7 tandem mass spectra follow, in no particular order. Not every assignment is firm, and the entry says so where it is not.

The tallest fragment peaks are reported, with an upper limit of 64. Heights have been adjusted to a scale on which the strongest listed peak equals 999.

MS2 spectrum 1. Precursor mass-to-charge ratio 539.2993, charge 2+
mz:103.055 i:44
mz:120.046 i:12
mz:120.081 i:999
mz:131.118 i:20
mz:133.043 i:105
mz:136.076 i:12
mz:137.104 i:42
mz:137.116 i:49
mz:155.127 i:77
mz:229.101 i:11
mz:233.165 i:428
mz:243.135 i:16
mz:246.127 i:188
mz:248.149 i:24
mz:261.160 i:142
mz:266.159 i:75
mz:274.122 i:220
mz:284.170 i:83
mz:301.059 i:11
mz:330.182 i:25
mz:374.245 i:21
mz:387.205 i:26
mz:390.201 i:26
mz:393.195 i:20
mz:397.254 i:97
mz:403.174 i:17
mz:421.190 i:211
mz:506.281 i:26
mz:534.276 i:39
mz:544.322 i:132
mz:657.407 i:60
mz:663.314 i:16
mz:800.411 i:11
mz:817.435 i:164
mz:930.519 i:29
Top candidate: FLC(cam)IFLEK(+8)
Confidence: firm, 99%
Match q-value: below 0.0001 | Neutral mass: 1076.584 Da
Fragment matches:
* 120.081 = imm(F)
* 133.043 = imm(C(cam))
* 137.116 = y1-H2O
* 155.127 = y1
* 233.165 = a2
* 243.135 = int LE
* 246.127 = int LC(cam)-CO
* 261.160 = b2
* 266.159 = y2-H2O
* 274.122 = int LC(cam)
* 284.170 = y2
* 374.245 = int IFL
* 387.205 = int LC(cam)I
* 390.201 = int FLE
* 393.195 = a3
* 397.254 = y3
* 421.190 = b3
* 506.281 = a4
* 534.276 = b4
* 544.322 = y4
* 657.407 = y5
* 800.411 = y6-NH3
* 817.435 = y6
* 930.519 = y7

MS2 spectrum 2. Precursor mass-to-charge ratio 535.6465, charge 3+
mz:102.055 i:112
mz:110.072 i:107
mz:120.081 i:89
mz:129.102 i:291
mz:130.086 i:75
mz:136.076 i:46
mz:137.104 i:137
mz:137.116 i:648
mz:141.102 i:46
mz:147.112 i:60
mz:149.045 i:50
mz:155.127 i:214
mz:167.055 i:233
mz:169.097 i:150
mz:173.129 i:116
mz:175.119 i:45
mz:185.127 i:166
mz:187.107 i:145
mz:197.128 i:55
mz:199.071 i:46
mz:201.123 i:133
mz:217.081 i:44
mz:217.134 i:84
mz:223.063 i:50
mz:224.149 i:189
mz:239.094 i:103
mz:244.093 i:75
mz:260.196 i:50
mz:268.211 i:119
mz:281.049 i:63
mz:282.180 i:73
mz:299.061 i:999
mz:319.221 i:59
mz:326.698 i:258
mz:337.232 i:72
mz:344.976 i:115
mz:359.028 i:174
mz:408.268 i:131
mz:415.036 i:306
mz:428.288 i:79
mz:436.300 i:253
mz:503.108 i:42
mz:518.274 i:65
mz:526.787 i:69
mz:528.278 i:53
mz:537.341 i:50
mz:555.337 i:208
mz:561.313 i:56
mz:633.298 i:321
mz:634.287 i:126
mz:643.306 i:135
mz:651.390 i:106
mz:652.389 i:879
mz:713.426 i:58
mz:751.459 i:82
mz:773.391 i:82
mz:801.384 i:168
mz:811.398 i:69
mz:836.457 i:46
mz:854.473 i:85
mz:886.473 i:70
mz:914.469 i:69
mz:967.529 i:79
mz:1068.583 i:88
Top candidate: SK(+8)ITVTSEVPFSK(+8)R(+10)
Confidence: firm, 98%
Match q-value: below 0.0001 | Neutral mass: 1603.918 Da
Fragment matches:
* 102.055 = imm(E)
* 120.081 = imm(F)
* 185.127 = y1
* 224.149 = b2
* 319.221 = b3-H2O
* 326.698 = y5++
* 337.232 = b3
* 408.268 = y3
* 555.337 = y4
* 652.389 = y5
* 751.459 = y6
* 836.457 = b8-H2O
* 854.473 = b8
* 967.529 = y8
* 1068.583 = y9

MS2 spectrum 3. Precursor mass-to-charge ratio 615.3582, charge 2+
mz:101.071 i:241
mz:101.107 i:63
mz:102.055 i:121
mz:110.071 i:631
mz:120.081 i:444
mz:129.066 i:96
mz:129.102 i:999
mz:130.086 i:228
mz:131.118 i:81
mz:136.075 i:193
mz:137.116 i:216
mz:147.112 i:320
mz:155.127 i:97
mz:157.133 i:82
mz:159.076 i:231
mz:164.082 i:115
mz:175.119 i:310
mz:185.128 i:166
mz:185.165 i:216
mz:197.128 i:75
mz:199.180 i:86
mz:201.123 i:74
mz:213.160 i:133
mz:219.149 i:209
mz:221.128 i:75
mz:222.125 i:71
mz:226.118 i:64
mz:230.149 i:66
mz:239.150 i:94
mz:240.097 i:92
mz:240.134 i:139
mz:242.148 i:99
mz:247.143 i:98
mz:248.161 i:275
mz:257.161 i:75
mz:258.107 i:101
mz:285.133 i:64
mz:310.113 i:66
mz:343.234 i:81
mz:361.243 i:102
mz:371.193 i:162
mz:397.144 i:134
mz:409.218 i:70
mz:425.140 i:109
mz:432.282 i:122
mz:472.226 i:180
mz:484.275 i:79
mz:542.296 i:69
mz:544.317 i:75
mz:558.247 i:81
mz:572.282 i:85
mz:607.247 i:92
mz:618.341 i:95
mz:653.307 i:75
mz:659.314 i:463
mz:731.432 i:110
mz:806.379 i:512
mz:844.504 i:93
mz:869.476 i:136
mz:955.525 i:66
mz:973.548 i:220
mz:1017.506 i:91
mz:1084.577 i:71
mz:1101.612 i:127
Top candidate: KQELLE(cam)ALTK
Confidence: good, 90%
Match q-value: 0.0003 | Neutral mass: 1228.702 Da
Fragment matches:
* 101.071 = imm(Q)
* 101.107 = a1
* 102.055 = imm(E)
* 129.102 = y1-H2O
* 130.086 = y1-NH3
* 147.112 = y1
* 230.149 = y2-H2O
* 239.150 = b2-H2O
* 240.134 = b2-NH3
* 248.161 = y2
* 257.161 = b2
* 343.234 = y3-H2O
* 361.243 = y3
* 371.193 = int QEL
* 432.282 = y4
* 484.275 = int QELL
* 542.296 = b9++
* 618.341 = y5
* 731.432 = y6
* 844.504 = y7
* 869.476 = b7
* 973.548 = y8
* 1084.577 = y9-NH3
* 1101.612 = y9

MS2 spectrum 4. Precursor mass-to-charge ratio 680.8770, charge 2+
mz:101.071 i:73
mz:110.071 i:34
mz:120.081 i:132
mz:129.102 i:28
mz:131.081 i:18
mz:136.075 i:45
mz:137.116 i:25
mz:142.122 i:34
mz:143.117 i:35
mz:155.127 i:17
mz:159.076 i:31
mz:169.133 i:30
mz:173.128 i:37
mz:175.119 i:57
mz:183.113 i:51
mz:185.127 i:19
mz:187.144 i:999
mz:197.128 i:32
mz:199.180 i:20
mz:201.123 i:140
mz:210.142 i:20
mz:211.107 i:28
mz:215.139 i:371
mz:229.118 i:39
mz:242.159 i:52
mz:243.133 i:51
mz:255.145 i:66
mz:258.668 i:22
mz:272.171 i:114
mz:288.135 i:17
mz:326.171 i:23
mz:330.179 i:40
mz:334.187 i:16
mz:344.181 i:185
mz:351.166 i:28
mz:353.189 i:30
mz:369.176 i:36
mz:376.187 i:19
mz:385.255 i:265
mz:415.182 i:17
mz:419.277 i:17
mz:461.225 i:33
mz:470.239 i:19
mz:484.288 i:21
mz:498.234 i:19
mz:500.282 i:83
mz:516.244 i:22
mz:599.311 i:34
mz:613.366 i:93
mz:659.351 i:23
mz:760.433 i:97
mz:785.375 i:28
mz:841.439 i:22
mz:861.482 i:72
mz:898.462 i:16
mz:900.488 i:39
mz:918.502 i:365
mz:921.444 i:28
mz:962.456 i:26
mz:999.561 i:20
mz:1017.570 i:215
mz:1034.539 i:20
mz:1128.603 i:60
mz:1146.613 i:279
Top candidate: not identified
Neutral mass: 1359.739 Da

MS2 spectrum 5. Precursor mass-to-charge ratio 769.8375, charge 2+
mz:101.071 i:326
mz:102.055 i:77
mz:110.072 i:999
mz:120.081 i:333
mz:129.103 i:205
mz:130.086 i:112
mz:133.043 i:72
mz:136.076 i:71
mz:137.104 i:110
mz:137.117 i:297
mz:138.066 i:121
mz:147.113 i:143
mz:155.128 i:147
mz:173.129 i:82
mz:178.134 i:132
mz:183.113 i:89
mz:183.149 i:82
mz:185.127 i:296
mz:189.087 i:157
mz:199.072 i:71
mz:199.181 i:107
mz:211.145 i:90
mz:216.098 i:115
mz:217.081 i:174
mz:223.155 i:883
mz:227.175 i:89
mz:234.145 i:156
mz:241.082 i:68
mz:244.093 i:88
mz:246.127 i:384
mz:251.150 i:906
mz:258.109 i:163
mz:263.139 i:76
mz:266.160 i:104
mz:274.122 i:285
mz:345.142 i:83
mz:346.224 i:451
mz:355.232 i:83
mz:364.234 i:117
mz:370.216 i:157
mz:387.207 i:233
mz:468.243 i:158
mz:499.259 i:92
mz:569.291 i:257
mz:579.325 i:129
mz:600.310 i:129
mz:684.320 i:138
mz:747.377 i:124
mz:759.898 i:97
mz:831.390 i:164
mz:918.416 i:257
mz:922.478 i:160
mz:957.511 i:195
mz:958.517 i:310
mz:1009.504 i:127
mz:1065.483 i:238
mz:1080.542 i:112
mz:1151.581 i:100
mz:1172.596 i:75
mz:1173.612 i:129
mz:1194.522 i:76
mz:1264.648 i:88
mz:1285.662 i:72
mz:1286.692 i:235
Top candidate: SEQEFSFDTPADR(+10)
Confidence: firm, 99%
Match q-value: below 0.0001 | Neutral mass: 1537.660 Da
Fragment matches:
* 101.071 = imm(Q)
* 102.055 = imm(E)
* 120.081 = imm(F)
* 185.127 = y1
* 189.087 = a2
* 199.072 = b2-H2O
* 217.081 = b2
* 345.142 = b3
* 468.243 = y4
* 569.291 = y5
* 684.320 = y6
* 831.390 = y7
* 918.416 = y8
* 1065.483 = y9
* 1194.522 = y10

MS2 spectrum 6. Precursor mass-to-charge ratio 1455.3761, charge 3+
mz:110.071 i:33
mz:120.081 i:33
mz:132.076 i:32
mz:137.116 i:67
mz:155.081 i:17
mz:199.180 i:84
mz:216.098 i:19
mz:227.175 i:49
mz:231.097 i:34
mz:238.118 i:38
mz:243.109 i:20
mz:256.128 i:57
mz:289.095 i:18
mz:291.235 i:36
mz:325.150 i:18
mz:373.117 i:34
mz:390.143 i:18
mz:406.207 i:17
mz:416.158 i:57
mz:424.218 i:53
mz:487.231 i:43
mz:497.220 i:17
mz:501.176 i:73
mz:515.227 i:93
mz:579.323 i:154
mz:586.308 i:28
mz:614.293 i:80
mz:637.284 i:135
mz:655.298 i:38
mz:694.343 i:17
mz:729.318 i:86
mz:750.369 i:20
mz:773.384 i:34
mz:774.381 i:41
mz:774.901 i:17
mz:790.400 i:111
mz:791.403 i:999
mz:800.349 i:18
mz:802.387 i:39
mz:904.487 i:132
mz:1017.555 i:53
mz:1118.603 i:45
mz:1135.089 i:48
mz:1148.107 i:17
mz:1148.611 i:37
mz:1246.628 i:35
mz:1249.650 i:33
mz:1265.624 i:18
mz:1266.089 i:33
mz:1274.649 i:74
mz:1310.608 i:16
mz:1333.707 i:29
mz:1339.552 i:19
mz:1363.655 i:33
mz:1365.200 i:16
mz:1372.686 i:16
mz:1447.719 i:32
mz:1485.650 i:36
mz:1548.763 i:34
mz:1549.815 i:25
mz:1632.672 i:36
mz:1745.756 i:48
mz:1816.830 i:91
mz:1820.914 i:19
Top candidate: LITEENEEEHNFFLAPGTC(cam)VVDTGITNSQTLIPDC(cam)QK(+8)K(+8)
Confidence: good, 90%
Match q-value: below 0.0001 | Neutral mass: 4363.106 Da
Fragment matches:
* 110.071 = imm(H)
* 120.081 = imm(F)
* 137.116 = y1-H2O
* 155.081 = int PG
* 199.180 = a2
* 216.098 = int TN
* 227.175 = b2
* 231.097 = int TE
* 238.118 = int PGT-H2O
* 256.128 = int PGT
* 289.095 = int C(cam)Q
* 291.235 = y2
* 373.117 = int PDC(cam)
* 416.158 = int PGTC(cam)
* 501.176 = int PDC(cam)Q
* 515.227 = int PGTC(cam)V
* 579.323 = y4
* 586.308 = b5
* 614.293 = int PGTC(cam)VV
* 637.284 = int PDC(cam)QK(+8)
* 694.343 = y5
* 773.384 = y6-H2O
* 774.381 = y6-NH3
* 774.901 = y13++
* 791.403 = y6
* 904.487 = y7
* 1017.555 = y8
* 1118.603 = y9
* 1265.624 = y23-H2O++
* 1274.649 = y23++
* 1333.707 = y11
* 1485.650 = b12
* 1816.830 = b15

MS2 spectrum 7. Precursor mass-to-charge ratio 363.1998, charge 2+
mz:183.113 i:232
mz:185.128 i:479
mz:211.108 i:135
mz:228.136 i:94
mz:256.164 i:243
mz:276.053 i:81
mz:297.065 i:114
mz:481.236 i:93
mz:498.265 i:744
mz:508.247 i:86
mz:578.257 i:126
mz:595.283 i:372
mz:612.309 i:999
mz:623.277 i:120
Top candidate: IAK(+8)EEGA
Confidence: speculative, 35%
Neutral mass: 724.385 Da
Fragment matches:
* 185.128 = b2
* 595.283 = y6-NH3
* 612.309 = y6

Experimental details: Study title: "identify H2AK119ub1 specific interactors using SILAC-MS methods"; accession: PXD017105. Sample species: Homo sapiens. The sample: strain: HEK293T; material: nuclear extract pull-down; extract: mononucleosome pull-down, in-gel digest; bait: H2AK119ub1 mononucleosome and unmodified H2A mononucleosome mixed. The proteins underwent trypsin digestion. Instrument: Q Exactive; fragmentation: HCD.